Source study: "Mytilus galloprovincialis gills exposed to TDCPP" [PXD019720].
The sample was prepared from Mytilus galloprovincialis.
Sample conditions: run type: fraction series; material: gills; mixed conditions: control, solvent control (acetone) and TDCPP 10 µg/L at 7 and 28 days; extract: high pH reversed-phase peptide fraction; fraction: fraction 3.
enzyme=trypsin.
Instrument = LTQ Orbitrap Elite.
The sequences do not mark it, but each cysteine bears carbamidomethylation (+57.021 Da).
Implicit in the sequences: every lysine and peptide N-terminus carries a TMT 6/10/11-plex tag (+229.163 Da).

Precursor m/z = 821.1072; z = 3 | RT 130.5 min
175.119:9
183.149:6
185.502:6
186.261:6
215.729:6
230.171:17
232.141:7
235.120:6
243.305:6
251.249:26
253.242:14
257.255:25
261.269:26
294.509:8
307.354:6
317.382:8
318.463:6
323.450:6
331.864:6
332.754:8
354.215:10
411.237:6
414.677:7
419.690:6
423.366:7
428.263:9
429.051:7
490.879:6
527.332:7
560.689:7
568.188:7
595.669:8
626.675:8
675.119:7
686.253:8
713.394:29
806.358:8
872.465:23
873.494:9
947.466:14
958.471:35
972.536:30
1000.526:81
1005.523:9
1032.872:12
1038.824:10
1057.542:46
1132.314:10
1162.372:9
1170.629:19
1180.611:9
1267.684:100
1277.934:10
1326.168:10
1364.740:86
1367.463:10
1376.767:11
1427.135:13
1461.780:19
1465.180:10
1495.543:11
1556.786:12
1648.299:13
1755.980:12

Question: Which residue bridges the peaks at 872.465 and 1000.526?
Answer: Difference 128.061, in line with glutamine (Q) (residue mass 128.059).

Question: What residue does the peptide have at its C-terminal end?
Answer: Arginine, R.

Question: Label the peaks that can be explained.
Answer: 175.119: y_1, 230.171: whole tag, 354.215: y_3-NH3, 411.237: y_4-NH3, 428.263: y_4, 527.332: y_5, 713.394: y_7, 872.465: b_5, 958.471: y_9, 972.536: a_6, 1000.526: b_6, 1057.542: y_10, 1170.629: y_11, 1267.684: y_12, 1364.740: y_13, 1461.780: y_14

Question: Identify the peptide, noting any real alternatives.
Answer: LRDEEQPPPIVNMGEVGPVR - 0.99